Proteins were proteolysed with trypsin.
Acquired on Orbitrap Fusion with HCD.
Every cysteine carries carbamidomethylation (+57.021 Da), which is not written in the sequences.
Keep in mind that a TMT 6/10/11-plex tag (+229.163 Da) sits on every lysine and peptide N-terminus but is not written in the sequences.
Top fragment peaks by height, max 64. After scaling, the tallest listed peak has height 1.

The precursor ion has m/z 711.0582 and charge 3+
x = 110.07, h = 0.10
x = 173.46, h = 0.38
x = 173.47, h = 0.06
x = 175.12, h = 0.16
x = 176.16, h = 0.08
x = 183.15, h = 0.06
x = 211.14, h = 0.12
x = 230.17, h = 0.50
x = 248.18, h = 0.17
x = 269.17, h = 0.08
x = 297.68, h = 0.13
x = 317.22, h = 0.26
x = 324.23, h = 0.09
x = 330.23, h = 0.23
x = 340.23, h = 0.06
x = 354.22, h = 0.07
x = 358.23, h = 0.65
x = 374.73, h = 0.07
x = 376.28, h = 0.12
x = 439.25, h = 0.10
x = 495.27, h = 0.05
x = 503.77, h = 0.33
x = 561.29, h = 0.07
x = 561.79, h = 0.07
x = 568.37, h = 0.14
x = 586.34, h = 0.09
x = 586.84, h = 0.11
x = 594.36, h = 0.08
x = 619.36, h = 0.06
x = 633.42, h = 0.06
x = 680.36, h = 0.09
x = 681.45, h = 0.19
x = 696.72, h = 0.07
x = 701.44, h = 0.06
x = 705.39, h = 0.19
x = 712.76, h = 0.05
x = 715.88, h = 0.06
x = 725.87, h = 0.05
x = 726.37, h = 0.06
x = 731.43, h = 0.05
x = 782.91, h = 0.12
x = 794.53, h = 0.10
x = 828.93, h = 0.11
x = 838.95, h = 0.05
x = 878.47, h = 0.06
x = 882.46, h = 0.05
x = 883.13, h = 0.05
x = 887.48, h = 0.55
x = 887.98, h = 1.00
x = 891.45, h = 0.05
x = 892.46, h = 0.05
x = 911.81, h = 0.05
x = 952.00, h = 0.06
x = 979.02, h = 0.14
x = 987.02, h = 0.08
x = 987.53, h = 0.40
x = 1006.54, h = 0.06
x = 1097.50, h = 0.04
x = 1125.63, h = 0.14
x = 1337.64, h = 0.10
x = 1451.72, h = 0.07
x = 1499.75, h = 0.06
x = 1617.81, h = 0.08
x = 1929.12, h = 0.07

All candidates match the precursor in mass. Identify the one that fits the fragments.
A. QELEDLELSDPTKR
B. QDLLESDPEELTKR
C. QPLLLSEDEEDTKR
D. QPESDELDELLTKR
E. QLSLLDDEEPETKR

The answer is C.

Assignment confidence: very strong
Assigned peaks: 175.12 y1+; 183.15 internal-PL-CO; 211.14 internal-PL; 230.17 intact tag; 317.22 y3++; 324.23 internal-PLL; 330.23 a1+; 358.23 b1+; 374.73 y4++; 439.25 y5++; 503.77 y6++; 561.29 y7++; 561.79 y7++ isotope; 568.37 b3+; 633.42 y3+; 681.45 b4+; 705.39 p-NH3+++; 725.87 y10++; 726.37 y10++ isotope; 731.43 y4-NH3+; 794.53 b5+; 838.95 y12++; 878.47 y13-H2O++; 887.48 y13++; 887.98 y13++ isotope; 1006.54 y6+; 1125.63 b8+; 1337.64 y9+